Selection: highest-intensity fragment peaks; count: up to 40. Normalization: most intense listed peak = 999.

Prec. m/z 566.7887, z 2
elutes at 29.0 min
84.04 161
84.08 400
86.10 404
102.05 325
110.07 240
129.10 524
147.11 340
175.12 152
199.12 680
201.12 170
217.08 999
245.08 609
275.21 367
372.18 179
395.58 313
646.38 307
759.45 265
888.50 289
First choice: DEELEEIKK
Confidence: almost certain
Competing matches: none close
Mods: none
Monoisotopic mass: 1131.5659 Da
Mass error: -2.7 ppm
Backbone bonds with an ion: 5 of 8
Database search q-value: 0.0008
Protein match: Calcineurin B homologous protein 1 (CHP1, Q3SYS6)
Protein positions: 11-19
Protein's organism: Bos taurus
Order taken from the database: D1-E2, E5-I7
Peak assignments:
a2: 217.08
b2: 245.08
y1-H2O: 129.10
L/I immonium: 86.10
K-NH3 immonium: 84.08
y2: 275.21
y1: 147.11
E immonium: 102.05
y5: 646.38
y7: 888.50
y6: 759.45
int EEL: 372.18
E-H2O immonium: 84.04

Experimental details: Species: Bos taurus. Sample details: strain: TBL20 (BL20 infected with Theileria annulata Hissar); material: extracellular vesicles from culture supernatant; treatment: Theileria annulata infection; time: 12 hours conditioning; medium: RPMI with 20% EV-depleted fetal calf serum; extract: ultracentrifugation EV pellet, tryptic digest. Digested with trypsin. What were the spectra measured on? Q Exactive.